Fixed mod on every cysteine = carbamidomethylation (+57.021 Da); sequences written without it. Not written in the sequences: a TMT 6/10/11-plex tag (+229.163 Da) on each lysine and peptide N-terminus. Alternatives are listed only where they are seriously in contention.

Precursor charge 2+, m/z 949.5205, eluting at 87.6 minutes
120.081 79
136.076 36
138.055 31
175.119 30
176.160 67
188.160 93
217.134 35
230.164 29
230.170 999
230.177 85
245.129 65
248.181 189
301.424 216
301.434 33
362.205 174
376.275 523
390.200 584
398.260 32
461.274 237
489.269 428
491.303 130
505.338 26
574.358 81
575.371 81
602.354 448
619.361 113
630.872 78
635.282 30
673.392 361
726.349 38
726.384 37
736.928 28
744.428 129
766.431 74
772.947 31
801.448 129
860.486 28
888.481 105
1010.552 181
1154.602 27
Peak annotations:
ion	m/z
immonium F	120.081
PF-CO internal	217.134
cleaved tag	230.170
PF internal	245.129
a1	362.205
y1	376.275
b1	390.200
a2	461.274
b2	489.269
y2	491.303
a3	574.358
b3	602.354
y3	619.361
PFFQD internal	635.282
b4	673.392
b5	744.428
y4	766.431
b6	801.448
a7	860.486
b7	888.481
y6	1010.552
y8	1154.602
Interpretation: CVLAAGSPFFQDK
Probability correct: 0.99
Modifications: only the fixed ones
Formula: C81[13C]8H138N18[15N]2O23S
Precursor mass error: +4.8 ppm
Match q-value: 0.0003
Observed mass: 1897.026 Da
Order taken from the database: P8-F9

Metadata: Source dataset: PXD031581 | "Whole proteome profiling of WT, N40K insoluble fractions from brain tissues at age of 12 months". Sampled organism(s): Mus musculus. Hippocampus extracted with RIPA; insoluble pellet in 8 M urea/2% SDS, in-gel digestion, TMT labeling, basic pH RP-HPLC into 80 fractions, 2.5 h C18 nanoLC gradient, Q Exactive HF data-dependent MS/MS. Recorded for this sample: run type: fraction series; material: hippocampus; time: 12 months of age; extract: RIPA-insoluble fraction (8 M urea, 2% SDS); tmt mix: wild type and N40K transgenic; fraction: 29. Protein digestion was performed with trypsin. Recorded with HCD fragmentation (instrument: Q Exactive HF).